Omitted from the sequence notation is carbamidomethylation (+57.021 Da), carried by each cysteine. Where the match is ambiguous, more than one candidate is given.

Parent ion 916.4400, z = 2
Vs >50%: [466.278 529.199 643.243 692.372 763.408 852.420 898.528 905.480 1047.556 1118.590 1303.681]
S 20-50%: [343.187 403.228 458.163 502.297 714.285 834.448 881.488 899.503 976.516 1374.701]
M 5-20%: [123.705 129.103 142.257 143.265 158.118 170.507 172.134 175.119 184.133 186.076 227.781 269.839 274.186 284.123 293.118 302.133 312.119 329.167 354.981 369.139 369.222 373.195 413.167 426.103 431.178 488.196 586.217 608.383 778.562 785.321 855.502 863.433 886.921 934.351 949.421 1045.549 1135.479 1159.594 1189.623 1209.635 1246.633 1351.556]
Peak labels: 175.119 [y1], 369.222 [y3], 458.163 [b4], 466.278 [y4], 529.199 [b5], 586.217 [b6], 643.243 [b7], 692.372 [y6], 714.285 [b8], 763.408 [y7], 785.321 [b9], 834.448 [y8], 905.480 [y9], 976.516 [y10], 1047.556 [y11], 1118.590 [y12], 1189.623 [y13], 1246.633 [y14], 1303.681 [y15], 1374.701 [y16]
Match: (carb)-GDNQAGGAAAAAAAPEPPPR
Certainty: near certain
Mods: carbamylation on the N-terminus
Chemical formula: C75H118N26O28
Calculated mass: 1830.8609 Da
Mass error: +2.5 ppm
Cleavages seen: 14 of 19
Residues the ladder does not order: G1-Q4, P15-E16

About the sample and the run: The sample analysed here came from Homo sapiens. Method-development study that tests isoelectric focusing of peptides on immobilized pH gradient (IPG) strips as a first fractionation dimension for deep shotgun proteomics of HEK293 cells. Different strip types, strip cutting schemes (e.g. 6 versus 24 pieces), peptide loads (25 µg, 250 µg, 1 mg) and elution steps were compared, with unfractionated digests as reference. Recorded for this sample: run type: fraction series; strain: HEK293; material: cells; fraction: 03. The enzyme used for digestion was trypsin. Fragmentation by HCD.